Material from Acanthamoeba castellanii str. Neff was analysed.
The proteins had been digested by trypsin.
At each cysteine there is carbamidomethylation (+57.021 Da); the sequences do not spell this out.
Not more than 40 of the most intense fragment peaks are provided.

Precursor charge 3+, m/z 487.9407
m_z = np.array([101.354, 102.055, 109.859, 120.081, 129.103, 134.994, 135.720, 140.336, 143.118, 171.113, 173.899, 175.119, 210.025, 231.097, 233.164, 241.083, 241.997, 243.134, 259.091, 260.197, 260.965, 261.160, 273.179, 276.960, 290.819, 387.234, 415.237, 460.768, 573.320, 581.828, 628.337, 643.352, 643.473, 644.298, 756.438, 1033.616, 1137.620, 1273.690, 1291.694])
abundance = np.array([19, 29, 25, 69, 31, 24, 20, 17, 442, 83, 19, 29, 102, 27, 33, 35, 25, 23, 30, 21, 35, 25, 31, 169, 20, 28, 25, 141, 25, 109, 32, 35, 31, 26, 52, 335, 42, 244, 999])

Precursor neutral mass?
That works out to 1460.800 Da: (m/z − 1.00728) × 3.

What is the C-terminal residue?
Residue: arginine (R).

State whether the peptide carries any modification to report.
No, none.

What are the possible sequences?
1) GLEELFLDLTRR (secure, 99%)

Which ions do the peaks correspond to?
- y1, 175.119
- y4(2+), 273.179
- y6(2+), 387.234
- y7(2+), 460.768
- y8, 1033.616
- y9(2+), 581.828
- y10, 1291.694
- b2, 171.113
- y3-NH3, 415.237
- y5-NH3, 643.352
- y6-NH3, 756.438
- y9-NH3(2+), 573.320
- y10-H2O, 1273.690
- a2, 143.118
- EE-CO internal, 231.097
- LF-CO internal, 233.164
- EE-H2O internal, 241.083
- LE internal, 243.134
- EE internal, 259.091
- LF internal, 261.160
- imm E, 102.055
- imm F, 120.081

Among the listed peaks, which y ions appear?
y1, y4, y6, y7, y8, y9 and y10.

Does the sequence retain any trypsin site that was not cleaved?
Yes, 1: after R11.

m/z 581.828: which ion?
m/z 581.828 is due to y9(2+), that is, the last 9 residues (ELFLDLTRR), charge 2+.